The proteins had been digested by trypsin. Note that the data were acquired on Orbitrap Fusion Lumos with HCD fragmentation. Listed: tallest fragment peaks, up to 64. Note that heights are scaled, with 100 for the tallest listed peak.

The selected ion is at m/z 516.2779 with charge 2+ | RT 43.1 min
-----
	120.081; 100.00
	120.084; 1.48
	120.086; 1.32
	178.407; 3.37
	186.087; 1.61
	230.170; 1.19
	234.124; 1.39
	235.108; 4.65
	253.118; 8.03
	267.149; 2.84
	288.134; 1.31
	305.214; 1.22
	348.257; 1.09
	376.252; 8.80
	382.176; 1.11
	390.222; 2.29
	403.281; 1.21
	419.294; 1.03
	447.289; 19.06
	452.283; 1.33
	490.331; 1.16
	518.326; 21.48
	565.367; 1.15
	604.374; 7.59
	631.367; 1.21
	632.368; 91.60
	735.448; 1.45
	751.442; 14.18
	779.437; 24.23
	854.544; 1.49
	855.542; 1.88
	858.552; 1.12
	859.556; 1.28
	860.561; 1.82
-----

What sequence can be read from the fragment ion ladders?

The precursor sits at m/z 516.2779 with charge 2+, so the neutral mass is 1030.541 Da.

b series, read from the N-terminus, starting from a proton (1.007):
b1 376.252: +375.245 = A with the terminal +304.21
b2 447.289: +71.037 = A
b3 518.326: +71.037 = A
b4 632.368: +114.042 = N
b5 779.437: +147.069 = F
Mass difference, last b ion to MH+ minus H2O: 234.10 = a gap that fits A + Y, or F + S, or H + P (order open)

That gives [+304.2071]-AAANF<gap 234.10>; these steps do not settle the rest.

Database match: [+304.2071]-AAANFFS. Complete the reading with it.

FS accounts for the 234.10 gap (calc. 234.100).
The peptide's calculated mass is 1030.541 Da.

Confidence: very likely
Peak assignments: 120.08 is imm(F) | 632.37 is b4 | 779.44 is b5 | 518.33 is b3 | 447.29 is b2 | 751.44 is a5 | 376.25 is b1 | 253.12 is y2 | 604.37 is a4 | 235.11 is y2-H2O | 186.09 is int(AN) | 305.21 is tag ion | 490.33 is a3 | 382.18 is y3-H2O | 348.26 is a1 | 419.29 is a2